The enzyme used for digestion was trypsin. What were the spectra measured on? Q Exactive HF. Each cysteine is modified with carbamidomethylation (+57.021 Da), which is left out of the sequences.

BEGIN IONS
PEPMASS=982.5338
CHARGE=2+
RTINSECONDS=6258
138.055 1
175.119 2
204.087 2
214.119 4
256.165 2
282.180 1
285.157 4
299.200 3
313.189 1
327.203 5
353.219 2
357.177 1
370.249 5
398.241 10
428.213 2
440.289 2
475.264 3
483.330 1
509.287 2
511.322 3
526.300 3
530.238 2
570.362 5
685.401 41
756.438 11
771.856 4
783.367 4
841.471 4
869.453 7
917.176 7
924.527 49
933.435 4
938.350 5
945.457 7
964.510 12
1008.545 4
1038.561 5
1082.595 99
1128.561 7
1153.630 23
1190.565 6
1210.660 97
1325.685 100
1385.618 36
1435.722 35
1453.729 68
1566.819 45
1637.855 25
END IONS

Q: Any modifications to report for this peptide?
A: None.

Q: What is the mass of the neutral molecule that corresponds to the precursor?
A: M = (m/z − 1.00728) × 2 = 1963.053 Da.

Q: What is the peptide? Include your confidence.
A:
  AAAIALQDGATGPAAPLSAAAR: 0.99

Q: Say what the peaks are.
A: y(1) at 175.119, y(5) at 475.264, y(7) at 685.401, y(8) at 756.438, y(10) at 924.527, y(12) at 1082.595, y(13) at 1153.630, y(14) at 1210.660, y(15) at 1325.685, y(16) at 1453.729, y(17) at 1566.819, y(18) at 1637.855, b(3) at 214.119, b(4) at 327.203, b(5) at 398.241, b(6) at 511.322, y(11)-NH3 at 964.510, y(16)-H2O at 1435.722, a(5) at 370.249, a(6) at 483.330, int(AAI) at 256.165, int(APL) at 282.180, int(ALQ) at 313.189, int(AAPL) at 353.219, int(LQD) at 357.177, int(ALQD) at 428.213

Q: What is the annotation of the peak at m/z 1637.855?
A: The peak at m/z 1637.855 belongs to y(18), i.e. the last 18 residues (ALQDGATGPAAPLSAAAR), charge 1+.

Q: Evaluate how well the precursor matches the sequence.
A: Theoretical m/z = 982.5316, thus error = +2.2 ppm.

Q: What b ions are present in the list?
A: b3, b4, b5 and b6.